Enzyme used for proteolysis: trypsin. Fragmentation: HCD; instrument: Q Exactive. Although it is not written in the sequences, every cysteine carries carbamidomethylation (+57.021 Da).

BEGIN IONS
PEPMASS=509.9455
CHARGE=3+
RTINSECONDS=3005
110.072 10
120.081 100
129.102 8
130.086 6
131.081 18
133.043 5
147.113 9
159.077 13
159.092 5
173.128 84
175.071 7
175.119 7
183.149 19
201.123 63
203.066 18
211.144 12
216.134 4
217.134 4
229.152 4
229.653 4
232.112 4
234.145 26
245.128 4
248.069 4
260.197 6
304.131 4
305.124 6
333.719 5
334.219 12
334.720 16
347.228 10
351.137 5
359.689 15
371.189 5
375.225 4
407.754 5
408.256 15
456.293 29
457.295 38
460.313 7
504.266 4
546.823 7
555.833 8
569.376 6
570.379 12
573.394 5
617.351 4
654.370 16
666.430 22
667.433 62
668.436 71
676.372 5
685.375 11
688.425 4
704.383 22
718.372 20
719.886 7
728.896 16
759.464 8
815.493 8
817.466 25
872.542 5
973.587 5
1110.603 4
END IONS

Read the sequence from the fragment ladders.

The 3+ precursor ion, m/z 509.9455, has neutral mass 1526.815 Da.

For the y series, read from the C-terminus and start from water plus a proton (19.018):
y1 147.113: +128.095 = K
y2 234.145: +87.032 = S
y3 347.228: +113.083 = L/I
y4 460.313: +113.085 = L/I
y5 573.394: +113.081 = L/I
y6 688.425: +115.031 = D
y7 759.464: +71.039 = A
y8 872.542: +113.078 = L/I
y9 973.587: +101.045 = T
From the end of the y ladder to the whole peptide (MH+): 554.23 = residues not identified by this step

These singly charged ions give only part of the sequence: (554.23 Da)TLADLLLSK. L is written for L/I.

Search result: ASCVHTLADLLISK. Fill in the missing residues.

554.23: ASC(cam)VH, 554.227 by calculation
Total: 1526.813 Da calculated, 1526.815 Da from the precursor.

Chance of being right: 0.99
Identified fragments: 234.145 y2 | 131.081 a2 | 728.896 y13(2+) | 159.077 b2 | 685.375 y12(2+) | 347.228 y3 | 110.072 H immonium | 147.113 y1 | 555.833 y10(2+) | 129.102 y1-18 | 759.464 y7 | 460.313 y4 | 719.886 y13-18(2+) | 546.823 y10-18(2+) | 130.086 y1-17 | 973.587 y9 | 573.394 y5 | 133.043 C(cam) immonium | 676.372 y12-18(2+) | 872.542 y8 | 216.134 y2-18 | 504.266 parent-17(3+) | 688.425 y6